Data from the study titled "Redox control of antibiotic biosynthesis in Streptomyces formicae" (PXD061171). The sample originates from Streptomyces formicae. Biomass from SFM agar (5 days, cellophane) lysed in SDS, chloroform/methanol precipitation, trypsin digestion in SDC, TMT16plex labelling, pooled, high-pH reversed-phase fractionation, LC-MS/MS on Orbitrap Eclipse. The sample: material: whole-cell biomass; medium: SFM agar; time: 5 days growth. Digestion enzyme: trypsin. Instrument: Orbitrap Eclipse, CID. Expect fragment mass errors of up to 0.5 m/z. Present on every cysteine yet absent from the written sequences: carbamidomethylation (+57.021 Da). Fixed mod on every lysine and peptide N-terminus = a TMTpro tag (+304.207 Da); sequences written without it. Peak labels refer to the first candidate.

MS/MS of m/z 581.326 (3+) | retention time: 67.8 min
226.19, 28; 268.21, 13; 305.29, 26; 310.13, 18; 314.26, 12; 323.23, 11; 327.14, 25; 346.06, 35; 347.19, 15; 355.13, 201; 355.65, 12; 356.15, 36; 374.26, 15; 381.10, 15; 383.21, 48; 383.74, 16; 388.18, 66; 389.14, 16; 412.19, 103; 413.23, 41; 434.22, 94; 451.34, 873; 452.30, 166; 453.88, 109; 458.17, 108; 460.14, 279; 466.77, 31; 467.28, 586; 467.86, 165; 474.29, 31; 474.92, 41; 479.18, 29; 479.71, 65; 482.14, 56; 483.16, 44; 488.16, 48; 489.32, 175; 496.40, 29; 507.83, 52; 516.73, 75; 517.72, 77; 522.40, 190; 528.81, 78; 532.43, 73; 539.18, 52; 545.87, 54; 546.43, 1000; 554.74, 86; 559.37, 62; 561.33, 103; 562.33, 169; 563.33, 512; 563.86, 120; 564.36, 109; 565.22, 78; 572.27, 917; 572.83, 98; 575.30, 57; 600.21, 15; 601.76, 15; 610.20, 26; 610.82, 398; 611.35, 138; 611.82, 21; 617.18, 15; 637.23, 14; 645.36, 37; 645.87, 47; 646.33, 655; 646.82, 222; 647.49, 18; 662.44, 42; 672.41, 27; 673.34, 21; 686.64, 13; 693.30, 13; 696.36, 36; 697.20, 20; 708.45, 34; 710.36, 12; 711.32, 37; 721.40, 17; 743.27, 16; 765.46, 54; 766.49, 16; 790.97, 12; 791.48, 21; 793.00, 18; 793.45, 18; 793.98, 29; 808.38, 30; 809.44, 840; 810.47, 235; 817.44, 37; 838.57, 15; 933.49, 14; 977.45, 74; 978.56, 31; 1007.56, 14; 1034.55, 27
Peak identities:
y1 +K	451.34
y2 +A	522.40
y4 +EG	708.45
y5 +G	765.46
y5^2+	383.21
y7^2+ +PA	467.28
b1 +E	434.22
b3 +DF	696.36
b4 +L	809.44
b5^2+ +P	453.88
b6 +A	977.45
b6^2+	489.32
b7 +G	1034.55
b9^2+ +EG	610.82
b10^2+ +A	646.33
y3-H2O	561.33
y3-NH3	562.33
b4-H2O	791.48
y1 13C	452.30
b3 13C	697.20
y5 13C	766.49
b4 13C	810.47
b6 13C	978.56
Matches:
#1 EDFLPAGEGAK: 99%
Chemical formula: C66[13C]14H126N14[15N]4O24
Monoisotopic mass: 1740.9543 Da
Matched intensity: 45%
Backbone bonds with an ion: 8 of 10
Taxon: Streptomyces formicae
Observed mass: 1740.956 Da